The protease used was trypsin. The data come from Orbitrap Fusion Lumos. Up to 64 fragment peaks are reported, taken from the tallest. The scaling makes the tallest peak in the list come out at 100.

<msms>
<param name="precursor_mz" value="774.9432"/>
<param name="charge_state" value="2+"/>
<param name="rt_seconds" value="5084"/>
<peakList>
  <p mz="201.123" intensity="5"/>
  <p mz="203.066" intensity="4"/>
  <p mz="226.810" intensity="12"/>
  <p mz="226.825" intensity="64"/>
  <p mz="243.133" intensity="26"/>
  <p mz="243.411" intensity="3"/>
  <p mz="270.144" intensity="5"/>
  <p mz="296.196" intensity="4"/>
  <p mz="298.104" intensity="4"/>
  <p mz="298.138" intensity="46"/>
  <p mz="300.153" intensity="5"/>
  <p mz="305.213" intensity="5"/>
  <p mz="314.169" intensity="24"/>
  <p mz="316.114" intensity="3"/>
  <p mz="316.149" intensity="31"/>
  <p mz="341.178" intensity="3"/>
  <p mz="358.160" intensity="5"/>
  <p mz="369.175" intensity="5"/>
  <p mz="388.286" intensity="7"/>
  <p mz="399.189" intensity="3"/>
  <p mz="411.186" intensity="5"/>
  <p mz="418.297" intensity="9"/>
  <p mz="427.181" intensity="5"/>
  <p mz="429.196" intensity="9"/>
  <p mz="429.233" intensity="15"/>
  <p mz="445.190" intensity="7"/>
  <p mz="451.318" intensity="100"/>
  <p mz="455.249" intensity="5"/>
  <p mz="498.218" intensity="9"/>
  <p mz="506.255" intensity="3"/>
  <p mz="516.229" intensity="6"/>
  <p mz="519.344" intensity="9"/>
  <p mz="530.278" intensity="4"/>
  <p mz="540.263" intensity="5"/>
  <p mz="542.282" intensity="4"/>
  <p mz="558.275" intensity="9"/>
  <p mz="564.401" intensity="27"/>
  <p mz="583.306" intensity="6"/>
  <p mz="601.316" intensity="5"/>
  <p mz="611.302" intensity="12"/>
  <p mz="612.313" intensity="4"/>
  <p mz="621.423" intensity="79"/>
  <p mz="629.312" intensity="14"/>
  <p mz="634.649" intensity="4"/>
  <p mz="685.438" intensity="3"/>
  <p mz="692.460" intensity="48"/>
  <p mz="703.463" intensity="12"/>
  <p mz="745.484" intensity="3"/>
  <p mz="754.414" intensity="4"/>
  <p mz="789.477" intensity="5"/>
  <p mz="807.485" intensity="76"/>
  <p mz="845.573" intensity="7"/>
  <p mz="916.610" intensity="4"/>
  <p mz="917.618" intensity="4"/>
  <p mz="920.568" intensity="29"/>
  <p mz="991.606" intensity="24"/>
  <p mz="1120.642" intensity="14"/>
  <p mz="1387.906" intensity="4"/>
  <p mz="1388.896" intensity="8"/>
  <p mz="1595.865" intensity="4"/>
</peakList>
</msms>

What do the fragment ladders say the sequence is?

For precursor m/z 774.9432 and charge 2+: neutral mass 1547.872 Da.

Reading the y ions from the C-terminus, with water plus a proton (19.018) as the start:
y1 451.318: +432.300 = K(+304.21)
y2 564.401: +113.083 = L/I
y3 621.423: +57.022 = G
y4 692.460: +71.037 = A
y5 807.485: +115.025 = D
y6 920.568: +113.083 = L/I
y7 991.606: +71.038 = A
y8 1120.642: +129.036 = E
What remains between the final y ion and the whole peptide (MH+)? 428.24 = a stretch of undetermined residues

b series read N-terminus first; origin at a proton (1.007):
b2 203.066: +202.059 = a mass that would fit A + M, or C + V, or D + S
b3 316.149: +113.083 = L/I
b4 429.233: +113.084 = L/I
b5 558.275: +129.042 = E
b6 629.312: +71.037 = A

These steps get as far as {202.059}LLEALDAGLK(tmtpro), leaving the gaps open. Each L may be isoleucine.

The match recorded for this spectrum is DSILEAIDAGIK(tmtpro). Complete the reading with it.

202.059 = DS (calculated 202.059)
Total: 1547.873 Da calculated, 1547.872 Da from the precursor.

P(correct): 99%
Annotation: y1 451.318, y2 564.401, y3 621.423, y4 692.460, y5 807.485, y6 920.568, y7 991.606, y8 1120.642, b2 203.066, b3 316.149, b4 429.233, b5 558.275, b6 629.312, y5-18 789.477, b3-18 298.138, b5-18 540.263, b6-18 611.302, a5 530.278, a6 601.316, int(SI) 201.123, int(LE) 243.133, int(AID) 300.153, int(LEA) 314.169, int(EAID) 429.196, whole tag 305.213